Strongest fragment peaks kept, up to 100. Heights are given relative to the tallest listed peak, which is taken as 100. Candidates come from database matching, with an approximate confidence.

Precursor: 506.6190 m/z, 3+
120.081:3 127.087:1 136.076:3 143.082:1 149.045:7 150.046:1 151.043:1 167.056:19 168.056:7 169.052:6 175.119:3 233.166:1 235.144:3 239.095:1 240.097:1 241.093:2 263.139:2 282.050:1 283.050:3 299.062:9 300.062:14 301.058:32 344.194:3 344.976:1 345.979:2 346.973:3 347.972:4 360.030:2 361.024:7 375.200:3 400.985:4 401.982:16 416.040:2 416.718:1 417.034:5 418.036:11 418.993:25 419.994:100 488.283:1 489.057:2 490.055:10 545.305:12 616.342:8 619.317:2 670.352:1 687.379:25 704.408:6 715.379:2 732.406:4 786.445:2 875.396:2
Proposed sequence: YVAK(+43.01)NIVAAGLAER (highly likely)
PTMs: carbamylation on K4 | Theoretical neutral mass: 1516.8362 Da | Precursor error: -0.7 ppm | Intensity explained: 21% | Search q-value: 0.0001 | Protein: S-adenosylmethionine synthase (metK, Q9I5Z0) | Residues: 282-295 | Species: Pseudomonas aeruginosa | Observed mass: 1516.835 Da
Identified fragments:
| m/z | ion |
|---|---|
| 175.119 | y1 |
| 375.200 | y3 |
| 488.283 | y4 |
| 545.305 | y5 |
| 616.342 | y6 |
| 687.379 | y7 |
| 344.194 | y7^2 |
| 786.445 | y8 |
| 263.139 | b2 |
| 619.317 | b5 |
| 732.406 | b6 |
| 670.352 | y7-NH3 |
| 715.379 | b6-NH3 |
| 235.144 | a2 |
| 704.408 | a6 |
| 136.076 | immonium Y |

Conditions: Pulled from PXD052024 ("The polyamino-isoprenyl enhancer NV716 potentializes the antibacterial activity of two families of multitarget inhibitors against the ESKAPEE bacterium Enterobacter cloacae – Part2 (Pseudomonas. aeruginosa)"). The sample derives from Pseudomonas aeruginosa BWHPSA046. Target proteins of the cyclophostin/cyclipostin analog inhibitor probe CyC32yne were captured from a total lysate of Pseudomonas aeruginosa PAO1 by click-chemistry activity-based protein profiling. Probe-treated lysate was compared with a DMSO control lysate by label-free proteomics. Sample conditions: strain: PAO1; material: total cell lysate; extract: streptavidin enrichment of desthiobiotin-clicked proteins. Proteins were cut into peptides with trypsin. Mass spectrometer used: Q Exactive Plus. Multiply charged fragments may be listed at their singly charged m/z, since the data were charge-deconvoluted.